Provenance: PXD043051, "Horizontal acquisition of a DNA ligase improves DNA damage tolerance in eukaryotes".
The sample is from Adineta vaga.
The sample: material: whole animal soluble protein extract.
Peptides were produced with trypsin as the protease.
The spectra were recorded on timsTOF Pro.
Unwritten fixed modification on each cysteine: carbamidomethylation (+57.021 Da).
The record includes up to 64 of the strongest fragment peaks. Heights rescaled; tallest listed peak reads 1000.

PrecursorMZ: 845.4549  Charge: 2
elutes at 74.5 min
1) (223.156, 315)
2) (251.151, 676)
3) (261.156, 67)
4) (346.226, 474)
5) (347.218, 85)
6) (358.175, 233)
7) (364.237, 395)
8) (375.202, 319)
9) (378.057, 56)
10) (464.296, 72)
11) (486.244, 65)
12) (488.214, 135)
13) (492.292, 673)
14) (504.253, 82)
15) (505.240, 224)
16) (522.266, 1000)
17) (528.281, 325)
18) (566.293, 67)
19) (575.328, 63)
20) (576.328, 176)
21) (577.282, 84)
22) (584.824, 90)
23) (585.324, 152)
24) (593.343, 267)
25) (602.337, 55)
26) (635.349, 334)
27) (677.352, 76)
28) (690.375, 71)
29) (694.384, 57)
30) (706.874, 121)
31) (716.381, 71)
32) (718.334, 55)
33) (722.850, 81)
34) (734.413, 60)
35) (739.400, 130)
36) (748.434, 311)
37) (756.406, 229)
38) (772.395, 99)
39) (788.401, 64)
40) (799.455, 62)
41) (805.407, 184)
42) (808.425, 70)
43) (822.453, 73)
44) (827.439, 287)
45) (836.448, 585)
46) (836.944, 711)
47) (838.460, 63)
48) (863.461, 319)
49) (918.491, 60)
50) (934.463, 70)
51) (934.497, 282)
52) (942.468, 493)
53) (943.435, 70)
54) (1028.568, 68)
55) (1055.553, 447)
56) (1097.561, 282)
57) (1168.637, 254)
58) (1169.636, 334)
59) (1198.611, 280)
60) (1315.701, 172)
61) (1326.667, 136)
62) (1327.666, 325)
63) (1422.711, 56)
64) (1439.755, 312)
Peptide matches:
- HLLQTYADLIFNNK [almost certain, 99%]
Modifications: none
Formula: C78H120N20O22
Calculated monoisotopic mass: 1688.8886 Da
Mass error: +3.9 ppm
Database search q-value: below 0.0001
Measured neutral mass: 1688.895 Da
Residues whose order the peaks leave open: H1-L2
Explained peaks: a2 = 223.156; b2 = 251.151; y2 = 261.156; b3-H2O = 346.226; y3-NH3 = 358.175; b3 = 364.237; y3 = 375.202; a4 = 464.296; b4 = 492.292; y4-H2O = 504.253; y4-NH3 = 505.240; y4 = 522.266; b9++ = 528.281; b5-H2O = 575.328; b10++ = 584.824; b5 = 593.343; y5 = 635.349; b12-NH3++ = 706.874; y6 = 748.434; b6 = 756.406; b13++ = 772.395; b7 = 827.439; precursor-H2O++ = 836.448; precursor-NH3++ = 836.944; y7 = 863.461; y8 = 934.497; b8 = 942.468; b9 = 1055.553; y9 = 1097.561; b10 = 1168.637; b10 isotope = 1169.636; y10 = 1198.611; b11 = 1315.701; y11 = 1326.667; y12-NH3 = 1422.711; y12 = 1439.755